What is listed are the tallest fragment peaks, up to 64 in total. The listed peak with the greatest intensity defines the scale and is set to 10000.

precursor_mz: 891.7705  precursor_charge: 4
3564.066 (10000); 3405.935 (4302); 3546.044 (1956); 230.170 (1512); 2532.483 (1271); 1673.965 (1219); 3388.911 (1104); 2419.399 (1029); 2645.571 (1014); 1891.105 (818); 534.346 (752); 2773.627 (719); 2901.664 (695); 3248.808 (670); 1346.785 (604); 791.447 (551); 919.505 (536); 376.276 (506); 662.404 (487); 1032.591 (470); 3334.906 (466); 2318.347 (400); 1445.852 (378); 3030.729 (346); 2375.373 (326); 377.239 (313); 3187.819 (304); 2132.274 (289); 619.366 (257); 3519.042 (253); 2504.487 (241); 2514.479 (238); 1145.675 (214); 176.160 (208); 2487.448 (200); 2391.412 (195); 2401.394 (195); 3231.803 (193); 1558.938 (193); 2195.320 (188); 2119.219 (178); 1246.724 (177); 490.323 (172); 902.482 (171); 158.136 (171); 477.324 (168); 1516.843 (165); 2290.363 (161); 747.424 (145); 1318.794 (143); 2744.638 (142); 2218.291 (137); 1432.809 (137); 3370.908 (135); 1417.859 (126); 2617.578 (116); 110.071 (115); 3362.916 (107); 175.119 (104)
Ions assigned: whole tag (230.170), y1 (376.276), b1 (377.239), y2 (477.324), b2 (490.323), y3 (534.346), b3 (619.366), y4 (662.404), b4 (747.424), y5 (791.447), y6-NH3 (902.482), y6 (919.505), y7 (1032.591), y8 (1145.675), y9 (1246.724), a7 (1318.794), b7 (1346.785), a8 (1417.859), y10 (1432.809), b8 (1445.852), b9 (1558.938), b10 (1673.965), y12 (1891.105), y14 (2119.219), b12 (2132.274), y15 (2218.291), a13 (2290.363), b13 (2318.347), a14 (2391.412), b14-H2O (2401.394), b14 (2419.399), a15 (2504.487), b15-H2O (2514.479), b15 (2532.483), a16 (2617.578), b16 (2645.571), b17 (2773.627), b19 (3030.729), y21 (3187.819), precursor (3564.066)
ID: [+229.1629]-FLEQQNK[+229.1629]VLDTK[+229.1629]WTLLQEQGTK[+229.1629] (prob. 0.99)
Modified residues: a TMT 6/10/11-plex tag on the N-terminus, a TMT 6/10/11-plex tag on K7, a TMT 6/10/11-plex tag on K12 and a TMT 6/10/11-plex tag on K22
Chemical formula: C151[13C]16H271N35[15N]4O45
Monoisotopic mass: 3563.0534 Da
Bonds covered: 18 of 21
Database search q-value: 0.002
Observed mass: 3563.053 Da
Residues the ladder does not order: Q5-K7, T11-K12

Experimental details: Species: Homo sapiens. Protein digestion was performed with trypsin. Instrument: Q Exactive HF-X. Peaks come from MaxQuant's processed lists, in which most multiply charged fragments are given as 1+.